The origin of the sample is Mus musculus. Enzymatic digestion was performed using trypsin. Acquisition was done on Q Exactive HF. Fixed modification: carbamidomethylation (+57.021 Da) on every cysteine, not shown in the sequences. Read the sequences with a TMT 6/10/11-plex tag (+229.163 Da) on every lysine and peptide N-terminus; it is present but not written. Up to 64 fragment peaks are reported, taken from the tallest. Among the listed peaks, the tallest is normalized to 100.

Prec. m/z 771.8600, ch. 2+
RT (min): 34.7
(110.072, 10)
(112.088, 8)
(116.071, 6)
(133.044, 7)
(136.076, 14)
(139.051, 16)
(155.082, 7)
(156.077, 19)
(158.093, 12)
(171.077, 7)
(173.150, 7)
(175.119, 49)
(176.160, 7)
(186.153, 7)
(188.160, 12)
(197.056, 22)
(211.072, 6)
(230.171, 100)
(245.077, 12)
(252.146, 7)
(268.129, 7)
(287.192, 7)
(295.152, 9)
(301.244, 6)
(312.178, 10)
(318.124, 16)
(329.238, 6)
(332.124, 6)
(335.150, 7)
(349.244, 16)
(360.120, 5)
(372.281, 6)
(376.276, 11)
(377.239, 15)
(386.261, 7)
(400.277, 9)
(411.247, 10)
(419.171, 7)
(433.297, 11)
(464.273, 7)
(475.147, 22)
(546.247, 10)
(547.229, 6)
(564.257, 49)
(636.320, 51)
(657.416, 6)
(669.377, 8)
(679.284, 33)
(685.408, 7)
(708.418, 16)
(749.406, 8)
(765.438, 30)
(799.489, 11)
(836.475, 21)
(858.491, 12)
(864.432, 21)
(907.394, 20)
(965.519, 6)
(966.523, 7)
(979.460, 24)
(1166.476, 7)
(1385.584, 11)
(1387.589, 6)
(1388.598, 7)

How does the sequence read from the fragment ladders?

Precursor m/z 771.8600, charge 2+, neutral mass 1541.705 Da.

Take water plus a proton (19.018) as the start and read the y series from the C-terminus:
y1 175.119: +156.101 = R
y2 335.150: +160.031 = C(+57.02)
y4 564.257: +229.107 = perhaps Q + T (order unknown)
y5 679.284: +115.027 = D
y7 907.394: +228.110 = perhaps D + L/I, or E + V, or M + P (order unknown)
y? 1166.476: +259.082 = perhaps C(+57.02) + V, or M + Q (order unknown)
Final y -> MH+: 376.24 = F with the terminal +229.16

With a proton (1.007) as the starting point, the b ladder from the N-terminus reads:
b1 377.239: +376.232 = F with the terminal +229.16
b2 464.273: +87.034 = S
b4 636.320: +172.047 = perhaps D + G (order unknown)
b5 749.406: +113.086 = L/I
b6 864.432: +115.026 = D
b7 979.460: +115.028 = D

Reading, N- to C-terminus: FS(172.047 Da)LDD(229.107 Da)CR (unresolved stretches are given as masses). L is written for L/I.

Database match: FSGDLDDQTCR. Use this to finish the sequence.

172.047 = GD (calculated 172.048)
229.107 = QT (calculated 229.106)
The peptide's calculated mass is 1541.698 Da.

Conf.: confident
Assignments:
- y1+, 175.119
- y2+, 335.150
- y4+, 564.257
- y5+, 679.284
- y7+, 907.394
- y10+, 1166.476
- b1+, 377.239
- b2+, 464.273
- b4+, 636.320
- b5+, 749.406
- b6+, 864.432
- b7+, 979.460
- y1-NH3+, 158.093
- y2-NH3+, 318.124
- y3-NH3+, 419.171
- y4-H2O+, 546.247
- y4-NH3+, 547.229
- a1+, 349.244
- imm. R-NH3, 112.088
- imm. C(cam), 133.044
- tag ion, 230.171